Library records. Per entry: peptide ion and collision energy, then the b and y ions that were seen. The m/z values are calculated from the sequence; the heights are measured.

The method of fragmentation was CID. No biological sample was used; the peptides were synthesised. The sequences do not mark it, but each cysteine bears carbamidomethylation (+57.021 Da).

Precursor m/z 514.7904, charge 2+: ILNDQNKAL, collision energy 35
{203.1390, 16} y2
{227.1754, 28} b2
{331.2340, 5} y3
{341.2183, 8} b3
{401.7063, 9} y7(2+)
{413.7245, 8} b7(2+)
{445.2769, 8} y4
{449.2431, 56} b8(2+)
{456.2453, 11} b4
{458.2484, 8} y8(2+)
{573.3355, 11} y5
{584.3038, 6} b5
{688.3624, 17} y6
{698.3468, 8} b6
{802.4053, 100} y7
{826.4418, 30} b7
{897.4789, 46} b8
{915.4894, 8} y8

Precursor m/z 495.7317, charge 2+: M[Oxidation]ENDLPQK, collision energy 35
{147.1128, 2} y1
{275.1714, 3} y2
{277.0853, 10} b2
{372.2242, 100} y3
{391.1282, 6} b3
{485.3082, 25} y4
{506.1552, 18} b4
{600.3351, 14} y5
{619.2392, 44} b5
{714.3781, 44} y6
{716.2920, 2} b6
{843.4207, 6} y7
{844.3505, 12} b7

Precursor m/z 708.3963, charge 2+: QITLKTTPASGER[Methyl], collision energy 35
{242.1499, 7} b2
{315.6639, 4} y6(2+)
{318.1772, 1} y2
{343.1976, 11} b3
{366.1878, 2} y7(2+)
{375.1987, 9} y3
{416.7116, 2} y8(2+)
{442.2660, 3} b8(2+)
{456.2816, 5} b4
{462.2307, 8} y4
{477.7846, 3} b9(2+)
{480.7591, 11} y9(2+)
{521.3006, 2} b10(2+)
{533.2678, 2} y5
{537.3011, 7} y10(2+)
{584.3766, 7} b5
{587.8250, 39} y11(2+)
{614.3326, 2} b12(2+)
{630.3206, 68} y6
{644.3670, 39} y12(2+)
{685.4243, 15} b6
{731.3682, 29} y7
{786.4720, 9} b7
{832.4159, 100} y8
{883.5247, 2} b8
{954.5618, 13} b9
{960.5109, 40} y9
{1041.5939, 1} b10
{1073.5950, 10} y10
{1098.6154, 1} b11
{1174.6426, 22} y11
{1227.6580, 8} b12
{1287.7267, 2} y12

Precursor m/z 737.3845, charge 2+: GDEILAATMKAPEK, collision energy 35
{276.1554, 2} y2
{302.0983, 12} b3
{373.2082, 3} y3
{415.1823, 17} b4
{438.2364, 2} y8(2+)
{444.2453, 1} y4
{473.7549, 2} y9(2+)
{528.2664, 10} b5
{530.2970, 11} y10(2+)
{572.3402, 32} y5
{586.8390, 13} y11(2+)
{599.3035, 13} b6
{599.8105, 1} b12(2+)
{651.3603, 26} y12(2+)
{664.3317, 2} b13(2+)
{670.3406, 14} b7
{703.3807, 29} y6
{708.8738, 6} y13(2+)
{771.3883, 8} b8
{804.4284, 57} y7
{875.4655, 75} y8
{902.4288, 8} b9
{946.5026, 100} y9
{1059.5867, 60} y10
{1172.6708, 3} y11
{1327.6562, 4} b13

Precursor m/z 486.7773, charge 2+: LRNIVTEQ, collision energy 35
{147.0764, 17} y1
{270.1924, 4} b2
{276.1190, 9} y2
{377.1667, 57} y3
{384.2354, 2} b3
{413.7427, 8} b7(2+)
{430.2352, 4} y7(2+)
{476.2351, 13} y4
{497.3195, 17} b4
{596.3879, 100} b5
{697.4355, 32} b6
{703.3621, 4} y6
{826.4781, 58} b7